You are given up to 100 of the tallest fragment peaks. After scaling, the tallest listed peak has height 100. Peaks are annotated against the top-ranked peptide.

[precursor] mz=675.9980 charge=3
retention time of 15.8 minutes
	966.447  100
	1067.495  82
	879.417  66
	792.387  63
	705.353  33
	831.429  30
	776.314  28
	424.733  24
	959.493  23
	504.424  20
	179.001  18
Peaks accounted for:
y6 705.353
y7 +S 792.387
y8 +S 879.417
y9 +S 966.447
y10 +T 1067.495
b8 831.429
b9 +Q 959.493
Top hit: KRTEGTSAQTSSSSETNVR (90%)
Modifications: none | Molecular formula: C78H136N28O35 | Calculated mass: 2024.9723 Da | Mass error: -0.1 ppm | Intensity explained: 82% | Protein match: Laminin-like protein epi-1 (KK1_021686, A0A151TM15) | Organism: Cajanus cajan | Neutral mass: 2024.972 Da

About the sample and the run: Species sampled: Cajanus cajan. The sample: material: leaf. Protein digestion was performed with trypsin. Instrument used: Q Exactive HF.